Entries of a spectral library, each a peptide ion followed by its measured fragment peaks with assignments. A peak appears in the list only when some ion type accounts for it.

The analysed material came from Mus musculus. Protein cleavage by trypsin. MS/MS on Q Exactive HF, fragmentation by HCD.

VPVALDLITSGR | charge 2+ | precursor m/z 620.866
(158.093,66) [y1-NH3+]
(169.133,999) [a2+]
(175.119,267) [y1+]
(197.128,657) [b2+]
(268.166,460) [int. PVA]
(296.197,108) [b3+]
(339.239,85) [a4+]
(367.234,147) [b4+]
(381.251,109) [int. PVAL]
(420.220,164) [y4+]
(496.276,100) [int. PVALD]
(533.304,190) [y5+]
(571.333,115) [y11++]
(646.391,292) [y6+]
(761.414,404) [y7+]
(874.499,295) [y8+]
(945.536,610) [y9+]
(1044.602,289) [y10+]
Probability correct: 0.99

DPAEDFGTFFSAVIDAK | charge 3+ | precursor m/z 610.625
(120.081,999) [F immonium]
(129.102,118) [y1-H2O+]
(130.086,61) [y1-NH3+]
(147.112,80) [y1+]
(185.092,53) [a2+]
(200.139,38) [y2-H2O+]
(201.124,39) [y2-NH3+]
(213.087,39) [b2+]
(218.150,162) [y2+]
(258.144,50) [int. SAV]
(298.139,49) [int. PAE]
(316.148,40) [y3-NH3+]
(333.176,83) [y3+]
(413.168,117) [b4+]
(446.261,89) [y4+]
(528.192,38) [b5+]
(545.328,80) [y5+]
(616.368,78) [y6+]
(675.255,34) [b6+]
(703.398,244) [y7+]
(732.291,32) [b7+]
(815.317,59) [b8-H2O+]
(833.327,49) [b8+]
(850.466,65) [y8+]
Probability correct: 0.99